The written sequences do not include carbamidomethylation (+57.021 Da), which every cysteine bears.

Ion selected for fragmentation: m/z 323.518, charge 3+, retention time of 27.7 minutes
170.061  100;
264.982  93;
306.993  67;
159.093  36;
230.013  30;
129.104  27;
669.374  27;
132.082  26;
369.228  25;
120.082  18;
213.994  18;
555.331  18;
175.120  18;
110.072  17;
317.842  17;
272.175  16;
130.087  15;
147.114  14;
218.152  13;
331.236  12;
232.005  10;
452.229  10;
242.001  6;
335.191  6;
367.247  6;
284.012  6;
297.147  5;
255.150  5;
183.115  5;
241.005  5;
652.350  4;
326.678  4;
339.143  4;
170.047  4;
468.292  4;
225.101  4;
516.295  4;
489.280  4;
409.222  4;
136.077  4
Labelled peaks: 147.114 is y1 +K, 218.152 is y2 +A, 331.236 is y3 +L, 468.292 is y4 +H, 555.331 is y5 +S, 669.374 is y6 +N, 335.191 is y6++, 129.104 is y1-H2O, 130.087 is y1-NH3, 652.350 is y6-NH3, 326.678 is y6-NH3++, 272.175 is a2, 317.842 is p-NH3+++, 339.143 is NSH internal, 409.222 is SHLA internal, 452.229 is INSH internal, 110.072 is imm(H), 159.093 is imm(W)
Call: WINSHLAK (99%)
Monoisotopic mass: 967.5240 Da | Matched intensity: 35% | Backbone bonds with an ion: 6 of 7 | From protein: Nesprin-1 (SYNE1, Q8NF91) | Protein positions: 36-43 | Protein's organism: Homo sapiens | Stretches of unproven order: W1-I2

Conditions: The material is from Homo sapiens. Digested with trypsin. The data were collected using HCD fragmentation.